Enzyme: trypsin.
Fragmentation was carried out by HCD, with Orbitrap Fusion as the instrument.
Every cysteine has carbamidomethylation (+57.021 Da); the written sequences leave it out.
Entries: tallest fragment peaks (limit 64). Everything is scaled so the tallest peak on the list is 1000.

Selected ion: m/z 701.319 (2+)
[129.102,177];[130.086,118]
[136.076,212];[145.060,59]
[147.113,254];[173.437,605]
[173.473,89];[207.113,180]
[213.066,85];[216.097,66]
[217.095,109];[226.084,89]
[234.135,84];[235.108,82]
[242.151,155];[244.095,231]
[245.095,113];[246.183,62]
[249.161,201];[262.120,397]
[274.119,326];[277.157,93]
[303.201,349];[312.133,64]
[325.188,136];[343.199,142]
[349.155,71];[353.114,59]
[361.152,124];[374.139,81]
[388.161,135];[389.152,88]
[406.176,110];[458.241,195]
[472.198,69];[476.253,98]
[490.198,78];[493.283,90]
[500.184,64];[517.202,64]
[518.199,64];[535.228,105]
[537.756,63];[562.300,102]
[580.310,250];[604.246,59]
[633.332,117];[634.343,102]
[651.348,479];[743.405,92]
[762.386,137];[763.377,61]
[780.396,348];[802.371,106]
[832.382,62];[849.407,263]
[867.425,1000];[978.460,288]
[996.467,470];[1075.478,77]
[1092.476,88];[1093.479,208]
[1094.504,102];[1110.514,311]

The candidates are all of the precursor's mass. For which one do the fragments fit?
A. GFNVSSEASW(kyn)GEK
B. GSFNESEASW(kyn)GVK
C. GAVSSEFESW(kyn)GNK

(B)
In terms of matched b and y ions, the counts are 1 for A, 12 for B and 1 for C.

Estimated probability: 0.90
Fragment annotation: 129.102 (y1-H2O) | 130.086 (y1-NH3) | 145.060 (b2) | 147.113 (y1) | 207.113 (int SF-CO) | 216.097 (int NE-CO) | 226.084 (int NE-H2O) | 235.108 (int SF) | 244.095 (int NE) | 246.183 (y2) | 262.120 (int FN) | 274.119 (b3-H2O) | 303.201 (y3) | 349.155 (int SFN) | 388.161 (b4-H2O) | 389.152 (b4-NH3) | 406.176 (b4) | 476.253 (y4-NH3) | 493.283 (y4) | 517.202 (b5-H2O) | 562.300 (y5-H2O) | 580.310 (y5) | 604.246 (b6-H2O) | 633.332 (y6-H2O) | 651.348 (y6) | 762.386 (y7-H2O) | 763.377 (y7-NH3) | 780.396 (y7) | 849.407 (y8-H2O) | 867.425 (y8) | 978.460 (y9-H2O) | 996.467 (y9) | 1092.476 (y10-H2O) | 1093.479 (y10-NH3) | 1110.514 (y10)